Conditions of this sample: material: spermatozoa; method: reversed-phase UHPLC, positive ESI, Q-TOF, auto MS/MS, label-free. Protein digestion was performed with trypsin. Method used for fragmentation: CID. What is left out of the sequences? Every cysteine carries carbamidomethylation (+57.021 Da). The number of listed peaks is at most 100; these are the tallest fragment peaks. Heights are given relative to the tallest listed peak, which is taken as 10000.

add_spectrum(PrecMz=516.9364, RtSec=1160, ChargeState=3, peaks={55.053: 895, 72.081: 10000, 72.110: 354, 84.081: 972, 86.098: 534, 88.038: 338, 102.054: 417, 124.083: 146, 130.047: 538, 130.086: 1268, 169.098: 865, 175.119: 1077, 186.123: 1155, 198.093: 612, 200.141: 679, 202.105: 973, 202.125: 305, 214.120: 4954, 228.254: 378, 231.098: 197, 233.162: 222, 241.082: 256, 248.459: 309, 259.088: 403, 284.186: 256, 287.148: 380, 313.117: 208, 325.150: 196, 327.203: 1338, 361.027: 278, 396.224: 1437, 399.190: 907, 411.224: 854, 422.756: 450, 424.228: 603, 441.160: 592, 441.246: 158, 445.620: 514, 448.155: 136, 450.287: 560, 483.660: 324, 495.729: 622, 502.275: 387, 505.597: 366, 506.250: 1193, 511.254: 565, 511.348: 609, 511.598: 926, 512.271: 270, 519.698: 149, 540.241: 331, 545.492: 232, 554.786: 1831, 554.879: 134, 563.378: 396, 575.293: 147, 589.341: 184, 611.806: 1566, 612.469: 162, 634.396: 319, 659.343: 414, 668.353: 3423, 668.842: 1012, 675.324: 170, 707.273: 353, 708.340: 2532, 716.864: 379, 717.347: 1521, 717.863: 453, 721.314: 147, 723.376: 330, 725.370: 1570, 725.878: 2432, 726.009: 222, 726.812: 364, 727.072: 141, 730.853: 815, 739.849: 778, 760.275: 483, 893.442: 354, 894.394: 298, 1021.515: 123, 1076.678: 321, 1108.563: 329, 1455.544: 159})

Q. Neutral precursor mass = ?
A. 1547.787 Da, calculated as (m/z − 1.00728) × 3.

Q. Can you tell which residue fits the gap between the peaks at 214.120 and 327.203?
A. With a residue mass of 113.084, leucine or isoleucine (L/I) matches the gap of 113.083.

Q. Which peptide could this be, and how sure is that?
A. VNLNSEEEALFRK (very strong)

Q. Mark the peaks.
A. 72.081 -> V immonium, 214.120 -> b2, 668.353 -> y11^2+, 725.878 -> y12^2+ M+1, 554.786 -> y9^2+, 725.370 -> y12^2+, 611.806 -> y10^2+, 327.203 -> b3, 130.086 -> y1-17, 186.123 -> a2, 84.081 -> K-17 immonium, 450.287 -> y3, 86.098 -> L/I immonium, 102.054 -> E immonium, 659.343 -> y11-18^2+, 716.864 -> y12-17^2+, 1108.563 -> y9, 441.246 -> b4